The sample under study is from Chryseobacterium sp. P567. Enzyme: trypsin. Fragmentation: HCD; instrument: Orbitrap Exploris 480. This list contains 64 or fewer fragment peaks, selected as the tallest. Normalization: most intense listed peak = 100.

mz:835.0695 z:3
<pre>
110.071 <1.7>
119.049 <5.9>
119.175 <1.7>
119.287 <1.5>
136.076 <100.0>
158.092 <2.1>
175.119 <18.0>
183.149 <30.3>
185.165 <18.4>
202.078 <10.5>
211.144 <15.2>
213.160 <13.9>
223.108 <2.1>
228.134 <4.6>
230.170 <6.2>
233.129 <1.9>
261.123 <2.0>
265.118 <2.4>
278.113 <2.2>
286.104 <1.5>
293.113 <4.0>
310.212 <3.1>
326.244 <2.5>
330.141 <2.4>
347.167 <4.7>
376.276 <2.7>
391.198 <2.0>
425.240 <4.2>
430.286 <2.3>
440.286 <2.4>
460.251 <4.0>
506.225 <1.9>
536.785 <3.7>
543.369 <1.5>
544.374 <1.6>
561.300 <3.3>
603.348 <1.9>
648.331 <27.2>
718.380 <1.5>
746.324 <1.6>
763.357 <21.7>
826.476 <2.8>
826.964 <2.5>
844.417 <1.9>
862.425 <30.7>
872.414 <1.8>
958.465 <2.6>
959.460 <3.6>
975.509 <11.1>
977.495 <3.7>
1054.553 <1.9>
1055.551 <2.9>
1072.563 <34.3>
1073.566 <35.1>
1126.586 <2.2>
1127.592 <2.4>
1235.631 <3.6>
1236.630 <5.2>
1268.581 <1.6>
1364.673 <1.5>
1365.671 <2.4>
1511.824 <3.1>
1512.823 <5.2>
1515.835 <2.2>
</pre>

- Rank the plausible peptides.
  VILNYDGNSYEYPIVDSTIGDR (99%)

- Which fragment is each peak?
  m/z 136.08: Imm-Y
m/z 158.09: y1-NH3
m/z 175.12: y1
m/z 183.15: PI-CO internal
m/z 185.17: a2
m/z 211.14: PI internal
m/z 213.16: b2
m/z 228.13: LN internal
m/z 233.13: YP-CO internal
m/z 261.12: YP internal
m/z 265.12: YE-CO internal
m/z 278.11: NY internal
m/z 293.11: YE internal
m/z 310.21: PIV internal
m/z 326.24: b3
m/z 330.14: y3-NH3
m/z 347.17: y3
m/z 391.20: LNY internal
m/z 425.24: PIVD internal
m/z 440.29: b4
m/z 460.25: y4
m/z 506.23: LNYD internal
m/z 536.79: y10++
m/z 561.30: y5
m/z 603.35: b5
m/z 648.33: y6
m/z 718.38: b6
m/z 763.36: y7
m/z 844.42: y8-H2O
m/z 862.43: y8
m/z 872.41: b8-NH3
m/z 958.47: b9-H2O
m/z 975.51: y9
m/z 1054.55: y10-H2O
m/z 1072.56: y10
m/z 1073.57: y10 isotope
m/z 1235.63: y11
m/z 1236.63: y11 isotope
m/z 1268.58: b11
m/z 1364.67: y12
m/z 1365.67: y12 isotope